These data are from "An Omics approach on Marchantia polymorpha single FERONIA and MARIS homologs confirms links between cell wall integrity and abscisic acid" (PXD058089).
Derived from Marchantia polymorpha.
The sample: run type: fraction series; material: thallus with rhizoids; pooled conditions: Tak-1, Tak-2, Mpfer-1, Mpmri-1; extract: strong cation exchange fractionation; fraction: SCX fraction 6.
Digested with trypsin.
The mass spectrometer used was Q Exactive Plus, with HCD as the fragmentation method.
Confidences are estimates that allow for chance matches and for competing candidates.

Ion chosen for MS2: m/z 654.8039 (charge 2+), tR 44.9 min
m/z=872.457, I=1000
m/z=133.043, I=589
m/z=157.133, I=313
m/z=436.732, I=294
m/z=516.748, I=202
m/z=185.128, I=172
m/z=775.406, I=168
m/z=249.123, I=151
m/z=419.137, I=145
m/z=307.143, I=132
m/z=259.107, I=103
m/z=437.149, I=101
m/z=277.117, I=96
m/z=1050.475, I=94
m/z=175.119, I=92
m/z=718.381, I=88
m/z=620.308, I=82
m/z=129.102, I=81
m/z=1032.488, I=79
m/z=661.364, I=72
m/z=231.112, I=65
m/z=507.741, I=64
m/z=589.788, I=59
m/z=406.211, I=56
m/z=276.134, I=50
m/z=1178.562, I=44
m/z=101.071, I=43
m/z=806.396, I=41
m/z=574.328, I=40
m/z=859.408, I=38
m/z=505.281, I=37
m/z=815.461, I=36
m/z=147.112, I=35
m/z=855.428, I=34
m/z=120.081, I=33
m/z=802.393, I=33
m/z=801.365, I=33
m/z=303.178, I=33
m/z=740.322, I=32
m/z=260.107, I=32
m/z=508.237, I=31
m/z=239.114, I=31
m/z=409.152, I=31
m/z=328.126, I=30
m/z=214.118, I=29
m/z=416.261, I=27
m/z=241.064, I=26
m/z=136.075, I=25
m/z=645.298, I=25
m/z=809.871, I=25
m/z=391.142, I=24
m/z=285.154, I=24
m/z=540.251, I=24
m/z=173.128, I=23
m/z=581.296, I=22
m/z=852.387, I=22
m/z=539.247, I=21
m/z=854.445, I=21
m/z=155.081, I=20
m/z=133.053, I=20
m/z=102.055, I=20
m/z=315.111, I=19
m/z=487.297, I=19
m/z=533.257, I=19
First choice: EFC[Carbamidomethyl]PGGSSALQR (near certain)
Chemical formula: C54H85N17O19S | Theoretical neutral mass: 1307.5928 Da | Intensity explained: 75%
Fragment ions: 101.071: immonium Q | 102.055: a_1 | 120.081: immonium F | 133.043: immonium C(cam) | 155.081: int. PG | 157.133: int. AL-CO | 175.119: y_1 | 185.128: int. AL | 249.123: a_2 | 259.107: b_2-H2O | 277.117: b_2 | 303.178: y_2 | 315.111: int. C[Carbamidomethyl]PG | 409.152: a_3 | 416.261: y_3 | 419.137: b_3-H2O | 436.732: y_9++ | 437.149: b_3 | 487.297: y_4 | 507.741: y_10-H2O++ | 508.237: y_10-NH3++ | 516.748: y_10++ | 574.328: y_5 | 661.364: y_6 | 718.381: y_7 | 775.406: y_8 | 854.445: y_9-H2O | 855.428: y_9-NH3 | 872.457: y_9 | 1032.488: y_10